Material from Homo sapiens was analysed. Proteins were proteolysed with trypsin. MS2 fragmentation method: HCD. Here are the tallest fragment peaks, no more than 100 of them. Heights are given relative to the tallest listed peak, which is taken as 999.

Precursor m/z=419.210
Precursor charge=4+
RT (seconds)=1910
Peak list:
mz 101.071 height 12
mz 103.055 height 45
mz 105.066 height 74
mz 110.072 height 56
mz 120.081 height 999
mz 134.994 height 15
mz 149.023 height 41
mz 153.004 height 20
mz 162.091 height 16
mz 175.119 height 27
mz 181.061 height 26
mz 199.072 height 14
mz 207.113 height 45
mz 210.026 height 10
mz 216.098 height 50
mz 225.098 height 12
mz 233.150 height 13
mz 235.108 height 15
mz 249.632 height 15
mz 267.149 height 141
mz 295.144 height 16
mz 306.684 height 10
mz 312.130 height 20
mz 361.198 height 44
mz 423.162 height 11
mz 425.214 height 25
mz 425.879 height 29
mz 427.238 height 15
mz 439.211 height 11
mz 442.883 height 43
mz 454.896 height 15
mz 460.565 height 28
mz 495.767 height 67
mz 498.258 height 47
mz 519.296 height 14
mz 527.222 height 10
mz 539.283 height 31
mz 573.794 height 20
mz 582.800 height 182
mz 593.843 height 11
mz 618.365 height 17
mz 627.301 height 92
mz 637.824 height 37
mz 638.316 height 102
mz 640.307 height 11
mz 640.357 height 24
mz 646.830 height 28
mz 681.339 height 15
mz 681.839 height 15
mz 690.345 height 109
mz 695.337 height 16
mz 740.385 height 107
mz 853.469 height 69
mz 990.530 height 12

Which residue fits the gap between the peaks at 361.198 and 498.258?
Here the gap is 137.060, a match for histidine (H) with its residue mass of 137.059.

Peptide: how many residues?
Length: 13 residues.

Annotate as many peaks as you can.
120.081 imm(F)
582.800 y9++
267.149 a2
690.345 y11++
740.385 y5
638.316 y10-NH3++
627.301 y4
853.469 y6
495.767 y7++
110.072 imm(H)
216.098 SQ internal
498.258 y3
207.113 FS-CO internal
361.198 y2
637.824 y10-H2O++
539.283 y8++
646.830 y10++
460.565 y11+++
175.119 y1
425.214 SSHL internal
573.794 y9-H2O++
312.130 SSH internal
295.144 b2
235.108 FS internal
249.632 y3++
681.839 y11-H2O++ M+1
427.238 y6++
681.339 y11-H2O++
101.071 imm(Q)
225.098 SH internal
990.530 y7

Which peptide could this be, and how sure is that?
FFSQSSHLIEHWR
How sure: 99%

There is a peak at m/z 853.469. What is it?
Ion y6 is the peak at m/z 853.469: the last 6 residues (LIEHWR), charge 1+.